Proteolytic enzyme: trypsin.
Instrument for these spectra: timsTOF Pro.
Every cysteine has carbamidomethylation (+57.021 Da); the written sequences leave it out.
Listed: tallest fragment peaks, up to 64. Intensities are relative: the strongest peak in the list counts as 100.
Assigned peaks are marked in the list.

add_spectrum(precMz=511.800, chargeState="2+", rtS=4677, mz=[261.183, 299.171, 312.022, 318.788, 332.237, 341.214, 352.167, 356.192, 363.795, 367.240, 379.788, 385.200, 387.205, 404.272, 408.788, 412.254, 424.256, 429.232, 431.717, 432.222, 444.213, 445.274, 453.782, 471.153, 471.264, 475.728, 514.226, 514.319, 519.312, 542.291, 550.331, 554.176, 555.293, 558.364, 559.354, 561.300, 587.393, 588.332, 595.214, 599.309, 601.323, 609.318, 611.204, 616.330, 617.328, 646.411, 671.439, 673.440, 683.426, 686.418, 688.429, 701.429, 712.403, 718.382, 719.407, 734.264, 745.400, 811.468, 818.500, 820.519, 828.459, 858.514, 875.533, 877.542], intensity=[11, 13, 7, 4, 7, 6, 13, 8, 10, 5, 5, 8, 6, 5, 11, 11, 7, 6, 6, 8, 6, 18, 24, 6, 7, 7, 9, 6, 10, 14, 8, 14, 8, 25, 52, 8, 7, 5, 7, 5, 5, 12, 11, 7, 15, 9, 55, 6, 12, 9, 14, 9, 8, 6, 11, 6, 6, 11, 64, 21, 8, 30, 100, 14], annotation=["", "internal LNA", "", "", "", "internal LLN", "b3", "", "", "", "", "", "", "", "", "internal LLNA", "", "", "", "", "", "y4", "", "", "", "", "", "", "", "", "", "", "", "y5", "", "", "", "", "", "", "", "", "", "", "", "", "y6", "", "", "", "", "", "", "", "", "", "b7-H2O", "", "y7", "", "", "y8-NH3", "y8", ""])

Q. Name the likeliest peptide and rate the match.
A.
- FGFLLNALK [99%]